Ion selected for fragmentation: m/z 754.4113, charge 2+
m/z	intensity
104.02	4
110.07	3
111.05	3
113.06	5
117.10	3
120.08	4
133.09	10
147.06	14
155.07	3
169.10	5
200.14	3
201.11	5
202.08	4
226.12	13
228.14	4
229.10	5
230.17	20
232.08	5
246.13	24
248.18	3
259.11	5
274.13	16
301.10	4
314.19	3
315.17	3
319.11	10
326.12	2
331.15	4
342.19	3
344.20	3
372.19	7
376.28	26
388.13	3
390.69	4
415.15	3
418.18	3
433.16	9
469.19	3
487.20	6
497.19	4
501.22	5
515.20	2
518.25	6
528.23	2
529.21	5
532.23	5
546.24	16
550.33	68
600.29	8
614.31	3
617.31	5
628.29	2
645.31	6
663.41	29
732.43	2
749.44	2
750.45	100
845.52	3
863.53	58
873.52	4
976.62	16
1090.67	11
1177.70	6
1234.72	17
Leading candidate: VC[Propionamide]GSNLLSIC[Propionamide]K[TMT6plex] (firm)
Modified residues: propionamide on C2, propionamide on C10 and a TMT 6/10/11-plex tag on K11
Precursor mass error: -1.4 ppm
Share of listed intensity explained: 74%
Bonds covered: 9 of 10
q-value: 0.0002
Source protein: Myelin proteolipid protein (Plp1, P60202)
Protein positions: 219-229
Observed mass: 1506.808 Da
Annotated peaks:
ion	m/z
int. NL-28	200.14
int. SN	202.08
int. NL	228.14
tag ion	230.17
int. C[Propionamide]G	232.08
a(2)	246.13
int. GSN	259.11
b(2)	274.13
int. C[Propionamide]GS-18	301.10
int. SNL	315.17
int. C[Propionamide]GS	319.11
b(3)	331.15
int. GSNL	372.19
y(1)	376.28
b(4)	418.18
int. C[Propionamide]GSN	433.16
b(5)-17	515.20
b(5)	532.23
y(2)	550.33
a(6)	617.31
b(6)-17	628.29
b(6)	645.31
y(3)	663.41
y(4)-18	732.43
y(4)	750.45
y(5)-18	845.52
y(5)	863.53
y(6)	976.62
y(7)	1090.67
y(8)	1177.70
y(9)	1234.72

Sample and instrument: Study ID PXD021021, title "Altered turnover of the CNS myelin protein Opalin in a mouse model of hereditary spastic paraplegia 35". Sample origin: Mus musculus. Myelin purified from brain by sucrose gradient; acetone precipitation, DTT reduction, acrylamide alkylation, trypsin digestion, TMTsixplex labelling, OFFGEL fractionation (12 fractions), StageTip desalting; Easy-nLC C18 60 min gradient, Orbitrap Velos HCD top10. Recorded for this sample: material: brain myelin; mixed conditions: wild type and FA2H knockout at 6, 13 and 17 months. Digestion protease: trypsin. Run on LTQ Orbitrap Velos. These are deconvoluted peaks, so an ion of higher charge, the precursor included, can appear at its 1+ m/z.